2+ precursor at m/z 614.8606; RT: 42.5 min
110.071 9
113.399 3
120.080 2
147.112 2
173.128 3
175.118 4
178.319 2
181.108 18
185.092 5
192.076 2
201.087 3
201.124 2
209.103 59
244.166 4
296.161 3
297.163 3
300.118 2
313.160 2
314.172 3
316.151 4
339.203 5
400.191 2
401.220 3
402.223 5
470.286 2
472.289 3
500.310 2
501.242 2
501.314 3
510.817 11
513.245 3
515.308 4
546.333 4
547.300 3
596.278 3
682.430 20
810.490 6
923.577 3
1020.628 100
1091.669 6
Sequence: HAPLQPLPTVR
ID confidence: secure, 99%
Mods: none; Molecular formula: C56H93N17O14; Precursor error: -1.7 ppm; Share of listed intensity explained: 80%; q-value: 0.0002; From protein: BY PROTMAP: gi|472585934|gb|EMS23476.1| CigA protein [Rhodosporidium toruloides NP11] gi|647395668|emb|CDR37273.1| RHTO0S02e12838g1_1 [Rhodosporidium toruloides] (FGENESH: predicted gene_5.133, A0A0K3CDQ0); Position in protein: 535-545; Taxon: Rhodotorula toruloides; Neutral mass: 1227.707 Da; Residues whose order the peaks leave open: P6-L7, P8-V10
Annotation: {"175.118": "y1", "472.289": "y4", "682.430": "y6", "810.490": "y7", "923.577": "y8", "1020.628": "y9", "510.817": "y9^2", "1091.669": "y10", "546.333": "y10^2", "209.103": "b2", "547.300": "b5", "314.172": "b6-17^2", "181.108": "a2", "173.128": "internal-TV-28", "201.124": "internal-TV", "339.203": "internal-PLQ", "110.071": "imm(H)"}

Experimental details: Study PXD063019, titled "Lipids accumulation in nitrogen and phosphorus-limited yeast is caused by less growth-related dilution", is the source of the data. The study covers Yarrowia lipolytica and Rhodotorula toruloides. The sample: strain: IFO0880; material: cells; method: label-free data-dependent acquisition, Orbitrap Fusion Lumos. Cleavage enzyme: trypsin. MS/MS fragmentation: HCD.